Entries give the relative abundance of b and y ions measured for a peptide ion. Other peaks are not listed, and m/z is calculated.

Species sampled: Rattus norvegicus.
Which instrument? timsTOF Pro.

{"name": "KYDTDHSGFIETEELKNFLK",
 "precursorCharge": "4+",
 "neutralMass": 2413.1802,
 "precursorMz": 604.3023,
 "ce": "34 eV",
 "peak_mz": [260.197,647.291,561.314,762.336,1250.663,826.857,381.747,649.403,762.487,623.267,847.358,521.308,1020.572,891.530,1051.448,1363.747],
 "int": [100,86,85,74,63,61,56,55,55,54,25,22,21,12,10,9],
 "ann": ["y2","b11++","y9++","b13++","y10","b14++","y6++","y5","y6","b5","b7","y4","y8","y7","b9","y11"]}

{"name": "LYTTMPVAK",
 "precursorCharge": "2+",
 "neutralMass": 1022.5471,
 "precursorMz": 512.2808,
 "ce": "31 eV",
 "peak_mz": [414.271,747.407,218.150,545.312,910.470,646.359],
 "int": [100,35,31,28,13,11],
 "ann": ["y4","y7","y2","y5","y8","y6"]}

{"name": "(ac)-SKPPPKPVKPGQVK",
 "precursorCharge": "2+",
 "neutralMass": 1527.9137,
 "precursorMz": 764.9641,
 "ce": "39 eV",
 "peak_mz": [355.198,873.519,1001.614,528.314,374.240,1174.731,852.530,1077.678,677.398,755.477,1155.688,1271.783],
 "int": [100,96,81,73,64,54,53,41,31,12,12,12],
 "ann": ["b3","b8","b9","y5","y3","y11","y8","y10","b6","y7","b11","y12"]}

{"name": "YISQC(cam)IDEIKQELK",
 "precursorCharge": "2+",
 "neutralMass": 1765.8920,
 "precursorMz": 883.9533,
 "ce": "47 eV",
 "peak_mz": [652.276,1002.547,645.393,758.477,492.245,887.520,1250.609,1122.514,1115.631,1275.661,517.298],
 "int": [100,71,66,64,61,58,48,44,31,25,25],
 "ann": ["b5","y8","y5","y6","b4","y7","b10","b9","y9","y10","y4"]}

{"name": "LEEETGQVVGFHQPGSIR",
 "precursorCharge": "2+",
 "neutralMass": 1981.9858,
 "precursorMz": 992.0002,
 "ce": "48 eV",
 "peak_mz": [1042.505,657.368,886.415,998.517,1482.781,529.309,602.267,1189.573,1324.712,794.427,1611.824,1381.734,501.219,1097.585,1196.653,1326.632,787.347,985.484,941.495,1454.691],
 "int": [100,82,66,59,59,52,50,46,46,40,39,37,31,31,31,30,29,27,25,18],
 "ann": ["b10","y6","b8","y9","y14","y5","b5","b11","y12","y7","y15","y13","b4","y10","y11","b12","b7","b9","y8","b13"]}

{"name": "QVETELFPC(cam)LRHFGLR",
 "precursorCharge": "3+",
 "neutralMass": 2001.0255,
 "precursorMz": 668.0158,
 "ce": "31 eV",
 "peak_mz": [772.911,651.848,823.435,708.390,578.314,629.352,357.177,887.956,755.877,587.267,829.411,937.491],
 "int": [100,99,91,80,69,66,64,56,52,48,47,15],
 "ann": ["y12++","y10++","y13++","y11++","y9++","y5","b3","y14++","b12++","b5","b13++","y15++"]}

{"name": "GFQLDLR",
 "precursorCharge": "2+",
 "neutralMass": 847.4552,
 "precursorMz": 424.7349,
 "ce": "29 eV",
 "peak_mz": [644.373,403.230,288.203,333.156,516.314],
 "int": [100,87,54,54,34],
 "ann": ["y5","y3","y2","b3","y4"]}

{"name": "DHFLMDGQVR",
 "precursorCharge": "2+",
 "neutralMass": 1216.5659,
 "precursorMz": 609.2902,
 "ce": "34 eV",
 "peak_mz": [574.294,513.246,400.162,253.093,705.335,818.419,965.487,459.267],
 "int": [100,99,96,87,80,56,45,40],
 "ann": ["y5","b4","b3","b2","y6","y7","y8","y4"]}

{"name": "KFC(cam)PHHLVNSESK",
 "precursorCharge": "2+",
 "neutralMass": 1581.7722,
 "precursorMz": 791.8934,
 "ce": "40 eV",
 "peak_mz": [436.201,807.372,564.262,776.415,670.313,920.456,1019.524,663.331,913.474,1147.585,1307.616,1133.567,450.219],
 "int": [100,94,72,69,63,63,57,56,48,47,39,33,27],
 "ann": ["b3","b6","y5","y7","b5","b7","b8","y6","y8","y10","y11","b9","y4"]}